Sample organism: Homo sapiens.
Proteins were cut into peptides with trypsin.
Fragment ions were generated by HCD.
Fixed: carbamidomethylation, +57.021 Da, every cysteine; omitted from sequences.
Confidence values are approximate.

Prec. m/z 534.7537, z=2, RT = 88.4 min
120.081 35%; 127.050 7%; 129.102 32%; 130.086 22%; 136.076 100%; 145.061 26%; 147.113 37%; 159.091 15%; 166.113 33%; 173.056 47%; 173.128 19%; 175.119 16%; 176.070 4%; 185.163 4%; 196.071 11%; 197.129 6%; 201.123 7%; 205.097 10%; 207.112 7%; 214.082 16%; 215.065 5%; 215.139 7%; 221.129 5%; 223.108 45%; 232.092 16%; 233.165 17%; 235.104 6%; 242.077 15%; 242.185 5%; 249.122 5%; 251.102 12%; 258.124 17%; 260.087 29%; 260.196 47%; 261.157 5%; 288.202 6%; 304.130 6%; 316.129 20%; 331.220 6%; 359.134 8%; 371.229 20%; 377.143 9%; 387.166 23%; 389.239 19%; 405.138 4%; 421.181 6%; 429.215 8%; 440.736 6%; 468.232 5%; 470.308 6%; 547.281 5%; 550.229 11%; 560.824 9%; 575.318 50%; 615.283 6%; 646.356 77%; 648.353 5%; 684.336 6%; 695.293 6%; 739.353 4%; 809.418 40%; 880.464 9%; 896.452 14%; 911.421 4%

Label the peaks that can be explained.
147.113 y1, 260.196 y2, 389.239 y3, 575.318 y4, 646.356 y5, 809.418 y6, 896.452 y7, 173.056 b2, 260.087 b3, 129.102 y1-H2O, 130.086 y1-NH3, 242.185 y2-H2O, 371.229 y3-H2O, 468.232 y8-H2O++, 242.077 b3-H2O, 405.138 b4-H2O, 145.061 a2, 232.092 a3, 223.108 SY-CO internal, 251.102 SY internal, 258.124 AW internal, 316.129 WE internal, 387.166 AWE internal, 429.215 WEI internal, 550.229 YAWE internal, 136.076 Imm-Y, 159.091 Imm-W

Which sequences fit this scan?
DGSYAWEIK (99%)

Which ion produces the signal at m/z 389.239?
m/z 389.239 is labelled y3, which refers to the last 3 residues (EIK), charge 1+.

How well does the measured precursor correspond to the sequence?
The mass error is +0.4 ppm, as the calculated m/z is 534.7535.

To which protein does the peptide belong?
LRP chaperone MESD (MESD, Q14696), residues 163 to 171.